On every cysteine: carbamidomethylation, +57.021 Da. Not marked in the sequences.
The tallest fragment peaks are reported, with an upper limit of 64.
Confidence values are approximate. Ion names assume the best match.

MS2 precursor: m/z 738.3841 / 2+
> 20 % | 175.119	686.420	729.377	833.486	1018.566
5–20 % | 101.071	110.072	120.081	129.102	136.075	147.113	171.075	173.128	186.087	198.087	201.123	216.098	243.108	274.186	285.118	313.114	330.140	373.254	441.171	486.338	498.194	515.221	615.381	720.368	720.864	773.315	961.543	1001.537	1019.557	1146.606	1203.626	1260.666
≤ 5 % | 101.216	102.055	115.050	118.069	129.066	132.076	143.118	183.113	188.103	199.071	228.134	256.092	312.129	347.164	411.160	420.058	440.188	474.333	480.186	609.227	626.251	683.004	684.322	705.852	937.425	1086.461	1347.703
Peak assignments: y1 (175.119) | y2 (274.186) | y3 (373.254) | y4 (486.338) | y5 (615.381) | y6 (686.420) | y7 (833.486) | y8 (961.543) | y9 (1018.566) | y12 (1260.666) | y13 (1347.703) | b2 (216.098) | b4 (330.140) | b6 (515.221) | y9-NH3 (1001.537) | b2-H2O (198.087) | b2-NH3 (199.071) | b3-NH3 (256.092) | b4-H2O (312.129) | b4-NH3 (313.114) | b5-H2O (440.188) | b5-NH3 (441.171) | b6-NH3 (498.194) | b7-NH3 (626.251) | b8-NH3 (773.315) | a1 (101.071) | a2 (188.103) | precursor-H2O 2+ (729.377) | int GG (115.050) | int GQ (186.087) | int GGQ (243.108) | imm. E (102.055) | imm. F (120.081)
Match: QSGGQGQFAEIVVR
Estimated confidence: 99%
Lower-ranked matches: none
Elemental formula: C63H102N20O21; Calculated monoisotopic mass: 1474.7528 Da; Intensity explained: 73%; Bond coverage: 12 of 13; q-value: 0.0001; From protein: Elongation factor G, chloroplastic (AXG93_4577s1040, A0A176W5Y1); Precursor neutral mass: 1474.754 Da

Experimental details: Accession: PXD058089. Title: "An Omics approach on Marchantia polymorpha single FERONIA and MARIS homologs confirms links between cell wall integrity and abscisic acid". Species sampled: Marchantia polymorpha. Sample conditions: run type: fraction series; material: thallus with rhizoids; pooled conditions: Tak-1, Tak-2, Mpfer-1, Mpmri-1; extract: strong cation exchange fractionation; fraction: SCX fraction 7. Proteolysis: trypsin. How were the spectra acquired? On Q Exactive Plus, using HCD.